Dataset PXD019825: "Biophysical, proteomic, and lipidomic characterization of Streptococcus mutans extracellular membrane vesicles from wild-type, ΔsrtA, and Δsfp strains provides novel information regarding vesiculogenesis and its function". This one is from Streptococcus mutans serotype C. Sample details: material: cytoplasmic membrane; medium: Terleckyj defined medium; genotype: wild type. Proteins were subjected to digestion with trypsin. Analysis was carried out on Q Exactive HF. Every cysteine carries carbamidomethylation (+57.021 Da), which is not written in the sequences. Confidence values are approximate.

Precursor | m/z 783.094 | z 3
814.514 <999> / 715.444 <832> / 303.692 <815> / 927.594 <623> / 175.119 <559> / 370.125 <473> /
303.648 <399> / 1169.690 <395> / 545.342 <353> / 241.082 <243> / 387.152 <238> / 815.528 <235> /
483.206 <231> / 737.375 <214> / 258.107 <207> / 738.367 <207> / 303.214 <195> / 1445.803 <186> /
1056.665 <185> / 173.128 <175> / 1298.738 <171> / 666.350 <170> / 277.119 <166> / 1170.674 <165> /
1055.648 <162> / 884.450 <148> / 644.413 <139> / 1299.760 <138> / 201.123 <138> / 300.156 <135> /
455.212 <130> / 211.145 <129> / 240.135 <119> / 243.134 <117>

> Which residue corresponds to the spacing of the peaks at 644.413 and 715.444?
Taking the difference yields 71.031, in agreement with alanine (A), residue mass 71.037.

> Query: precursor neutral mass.
2346.260 Da. Working: subtract the proton mass 1.00728 from the m/z, then multiply by 3.

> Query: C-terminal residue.
R (arginine).

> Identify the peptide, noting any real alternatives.
1. QEELLAAFFENQLVAVLEKR (0.99)

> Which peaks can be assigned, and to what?
- 175.12: y_1+
- 241.08: b_2-NH3+
- 243.13: internal-EL
- 258.11: b_2+
- 277.12: internal-FE
- 303.21: y_2+
- 370.13: b_3-NH3+
- 387.15: b_3+
- 483.21: b_4-NH3+
- 545.34: y_4+
- 644.41: y_5+
- 666.35: b_6-H2O+
- 715.44: y_6+
- 737.38: b_7-H2O+
- 738.37: b_7-NH3+
- 814.51: y_7+
- 884.45: b_8-H2O+
- 927.59: y_8+
- 1055.65: y_9+
- 1169.69: y_10+
- 1298.74: y_11+
- 1445.80: y_12+